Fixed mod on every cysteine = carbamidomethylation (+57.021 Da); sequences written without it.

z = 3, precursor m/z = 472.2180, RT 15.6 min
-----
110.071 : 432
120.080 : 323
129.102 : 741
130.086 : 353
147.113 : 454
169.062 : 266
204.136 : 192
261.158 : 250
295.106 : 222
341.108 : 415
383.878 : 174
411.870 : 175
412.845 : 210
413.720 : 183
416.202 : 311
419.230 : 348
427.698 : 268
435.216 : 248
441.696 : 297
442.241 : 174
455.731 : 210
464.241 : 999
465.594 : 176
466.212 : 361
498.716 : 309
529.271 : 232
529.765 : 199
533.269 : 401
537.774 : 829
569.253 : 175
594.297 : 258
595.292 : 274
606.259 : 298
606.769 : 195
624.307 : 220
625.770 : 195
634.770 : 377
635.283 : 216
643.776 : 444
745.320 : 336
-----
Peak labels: 147.113 (y1+ +K), 204.136 (y2+ +G), 261.158 (y3+ +G), 419.230 (y5+ +GT), 533.269 (y6+ +N), 413.720 (y8++ +RH), 464.241 (y9++ +T), 537.774 (y10++ +F), 595.292 (y11++ +D), 416.202 (y12+++ +G), 169.062 (b2+ +[Gln->pyro-Glu]-QG), 341.108 (b4+ +GD), 745.320 (b7+ +FTR), 441.696 (b8++ +H), 498.716 (b9++ +N), 606.259 (b12++ +GTG), 634.770 (b13++ +G), 129.102 (y1-H2O+), 130.086 (y1-NH3+), 455.731 (y9-NH3++), 529.271 (y10-NH3++), 625.770 (b13-H2O++), 466.212 (precursor-H2O+++), 110.071 (imm H), 120.080 (imm F)
Peptide call: [Gln->pyro-Glu]-QGGDFTRHNGTGGK
Assignment confidence: very high
Molecular formula: C58H87N21O21
Protein match: Peptidyl-prolyl cis-trans isomerase A (PPIA, P62937)
Observed mass: 1413.632 Da
Residues the ladder does not order: Q1-G2, G10-T11

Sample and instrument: The sample is from Homo sapiens. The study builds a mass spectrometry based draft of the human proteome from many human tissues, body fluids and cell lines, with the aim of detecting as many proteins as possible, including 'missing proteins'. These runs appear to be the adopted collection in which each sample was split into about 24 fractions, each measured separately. The fragmentation method was HCD.